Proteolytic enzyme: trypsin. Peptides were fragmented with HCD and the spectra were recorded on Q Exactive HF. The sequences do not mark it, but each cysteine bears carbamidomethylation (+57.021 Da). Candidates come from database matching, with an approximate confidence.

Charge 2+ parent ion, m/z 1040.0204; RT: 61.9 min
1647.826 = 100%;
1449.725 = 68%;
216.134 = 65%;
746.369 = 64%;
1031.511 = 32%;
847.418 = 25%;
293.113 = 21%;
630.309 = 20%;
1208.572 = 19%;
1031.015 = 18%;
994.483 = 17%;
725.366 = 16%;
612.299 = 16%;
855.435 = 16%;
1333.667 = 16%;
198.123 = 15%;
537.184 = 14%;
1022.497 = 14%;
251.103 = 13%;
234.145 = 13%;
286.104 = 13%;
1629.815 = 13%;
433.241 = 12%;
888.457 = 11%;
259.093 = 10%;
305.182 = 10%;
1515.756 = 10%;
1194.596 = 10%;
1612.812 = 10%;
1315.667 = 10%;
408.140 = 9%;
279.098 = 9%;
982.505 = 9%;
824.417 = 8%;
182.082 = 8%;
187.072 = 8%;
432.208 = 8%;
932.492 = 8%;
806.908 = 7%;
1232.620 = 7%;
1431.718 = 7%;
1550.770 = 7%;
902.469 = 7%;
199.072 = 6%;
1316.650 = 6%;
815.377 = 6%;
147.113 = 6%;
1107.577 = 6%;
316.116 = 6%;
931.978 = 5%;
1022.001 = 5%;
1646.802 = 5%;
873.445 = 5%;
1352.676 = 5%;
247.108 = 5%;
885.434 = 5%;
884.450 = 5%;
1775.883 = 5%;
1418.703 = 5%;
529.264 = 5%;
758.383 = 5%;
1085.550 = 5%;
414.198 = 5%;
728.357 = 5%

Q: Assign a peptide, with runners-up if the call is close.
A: DTSKPTPGTSLFTPSEGAASK - 99%

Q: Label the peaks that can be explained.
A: 1647.826 (y_17) | 1449.725 (y_15) | 216.134 (y_2-H2O) | 746.369 (y_8) | 1031.511 (p-NH3^2) | 847.418 (y_9) | 630.309 (b_6) | 1031.015 (p-H2O^2) | 994.483 (y_10) | 725.366 (y_15^2) | 612.299 (b_6-H2O) | 1333.667 (b_13) | 234.145 (y_2) | 286.104 (b_3-H2O) | 1629.815 (y_17-H2O) | 433.241 (y_5) | 888.457 (y_18^2) | 305.182 (y_3) | 1194.596 (y_12) | 1315.667 (b_13-H2O) | 982.505 (y_20^2) | 824.417 (y_17^2) | 187.072 (internal-EG) | 432.208 (b_4) | 1232.620 (b_12) | 1431.718 (y_15-H2O) | 1550.770 (y_16) | 199.072 (b_2-H2O) | 1316.650 (b_13-NH3) | 147.113 (y_1) | 1107.577 (y_11) | 931.978 (y_19^2) | 1646.802 (b_16) | 1352.676 (y_14) | 885.434 (b_9) | 529.264 (b_5) | 1085.550 (b_11) | 414.198 (b_4-H2O) | 728.357 (y_8-H2O)

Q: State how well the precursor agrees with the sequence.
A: The calculated m/z equals 1040.0157; accordingly, the error equals +4.6 ppm.

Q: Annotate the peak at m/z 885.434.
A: m/z 885.434 is labelled b_9, which refers to the first 9 residues (DTSKPTPGT), charge 1+.